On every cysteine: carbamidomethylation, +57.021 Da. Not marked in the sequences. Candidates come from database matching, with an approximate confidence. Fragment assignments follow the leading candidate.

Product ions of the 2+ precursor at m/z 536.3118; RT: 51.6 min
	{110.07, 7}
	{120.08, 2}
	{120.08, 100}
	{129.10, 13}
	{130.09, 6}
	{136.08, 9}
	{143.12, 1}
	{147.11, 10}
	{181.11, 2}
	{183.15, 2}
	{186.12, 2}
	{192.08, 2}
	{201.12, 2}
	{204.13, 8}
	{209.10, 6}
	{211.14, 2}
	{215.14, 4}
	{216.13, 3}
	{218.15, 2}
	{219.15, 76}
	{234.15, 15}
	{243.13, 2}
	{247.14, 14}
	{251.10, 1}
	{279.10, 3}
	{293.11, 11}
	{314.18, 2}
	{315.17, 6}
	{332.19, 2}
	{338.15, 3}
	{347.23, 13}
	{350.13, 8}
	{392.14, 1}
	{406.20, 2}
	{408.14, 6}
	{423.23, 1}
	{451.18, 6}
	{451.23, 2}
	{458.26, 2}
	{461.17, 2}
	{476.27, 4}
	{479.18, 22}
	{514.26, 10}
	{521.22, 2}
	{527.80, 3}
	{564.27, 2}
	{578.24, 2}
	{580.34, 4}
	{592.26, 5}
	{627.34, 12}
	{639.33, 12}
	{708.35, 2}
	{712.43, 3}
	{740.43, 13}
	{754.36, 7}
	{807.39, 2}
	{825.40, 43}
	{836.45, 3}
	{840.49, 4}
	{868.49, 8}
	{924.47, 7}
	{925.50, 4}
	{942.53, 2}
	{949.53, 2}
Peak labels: 129.10 [y1-H2O+]; 130.09 [y1-NH3+]; 147.11 [y1+]; 186.12 [y2-H2O+]; 204.13 [y2+]; 314.18 [y3-H2O+]; 315.17 [y3-NH3+]; 332.19 [y3+]; 458.26 [y8++]; 514.26 [b4+]; 527.80 [p-NH3++]; 627.34 [b5+]; 712.43 [a6+]; 740.43 [b6+]; 840.49 [a7+]; 868.49 [b7+]
Suggested sequence: RIEDLLQGK
Probability: 0.99
Alternatives: nothing close
Molecular formula: C46H82N14O15
Monoisotopic mass: 1070.6084 Da
Share of listed intensity explained: 19%
Backbone bonds with an ion: 6 of 8
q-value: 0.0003
Measured neutral mass: 1070.609 Da
Looks chimeric with: FVADYEISK (2+), giving 234.15 [y2+]; 247.14 [b2+]; 347.23 [y3+]; 476.27 [y4+]; 639.33 [y5+]; 754.36 [y6+]; 825.40 [y7+]; 924.47 [y8+]

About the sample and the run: The protein sample was treated with trypsin for digestion. Acquired on Orbitrap Exploris 480 with HCD.